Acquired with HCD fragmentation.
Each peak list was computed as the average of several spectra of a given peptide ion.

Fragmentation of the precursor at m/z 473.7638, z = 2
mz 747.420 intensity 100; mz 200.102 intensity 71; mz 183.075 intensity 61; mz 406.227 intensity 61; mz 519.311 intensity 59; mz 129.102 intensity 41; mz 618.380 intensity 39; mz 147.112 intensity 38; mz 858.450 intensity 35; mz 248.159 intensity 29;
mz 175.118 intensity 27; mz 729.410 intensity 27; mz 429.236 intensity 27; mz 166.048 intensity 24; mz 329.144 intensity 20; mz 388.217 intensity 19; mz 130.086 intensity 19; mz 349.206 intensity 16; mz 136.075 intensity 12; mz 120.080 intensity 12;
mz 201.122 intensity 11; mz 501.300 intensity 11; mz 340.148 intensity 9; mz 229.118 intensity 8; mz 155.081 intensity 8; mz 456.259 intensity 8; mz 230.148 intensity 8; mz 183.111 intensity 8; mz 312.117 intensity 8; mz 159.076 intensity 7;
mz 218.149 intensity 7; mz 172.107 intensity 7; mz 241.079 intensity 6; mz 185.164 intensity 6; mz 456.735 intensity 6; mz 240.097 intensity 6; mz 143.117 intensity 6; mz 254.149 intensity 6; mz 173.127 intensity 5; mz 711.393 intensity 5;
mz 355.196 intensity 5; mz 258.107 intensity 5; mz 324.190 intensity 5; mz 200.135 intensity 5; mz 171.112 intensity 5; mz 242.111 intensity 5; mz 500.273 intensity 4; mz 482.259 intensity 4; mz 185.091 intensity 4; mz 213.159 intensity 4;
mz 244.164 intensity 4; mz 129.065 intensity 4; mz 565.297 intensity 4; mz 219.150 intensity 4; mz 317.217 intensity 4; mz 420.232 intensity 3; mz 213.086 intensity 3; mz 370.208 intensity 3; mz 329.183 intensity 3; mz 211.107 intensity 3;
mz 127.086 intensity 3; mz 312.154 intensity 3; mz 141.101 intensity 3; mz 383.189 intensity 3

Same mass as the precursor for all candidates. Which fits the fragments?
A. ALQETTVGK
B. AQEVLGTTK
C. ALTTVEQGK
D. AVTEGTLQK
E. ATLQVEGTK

B: AQEVLGTTK.

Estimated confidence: confident
Annotation:
y1-H2O	129.102
y1-NH3	130.086
internal LG-CO	143.117
y1	147.112
internal GT	159.076
internal LG	171.112
a2	172.107
b2-NH3	183.075
internal VL-CO	185.164
b2	200.102
internal EV-CO	201.122
internal EV-H2O	211.107
internal VL	213.159
internal EV	229.118
y2-H2O	230.148
internal QE-H2O	240.097
y2	248.159
internal QE	258.107
b3-NH3	312.117
b3	329.144
y3	349.206
y4-H2O	388.217
y4	406.227
y8-H2O 2+	429.236
y5-H2O	501.300
y5	519.311
y6	618.380
y7-H2O	729.410
y7	747.420
y8-NH3	858.450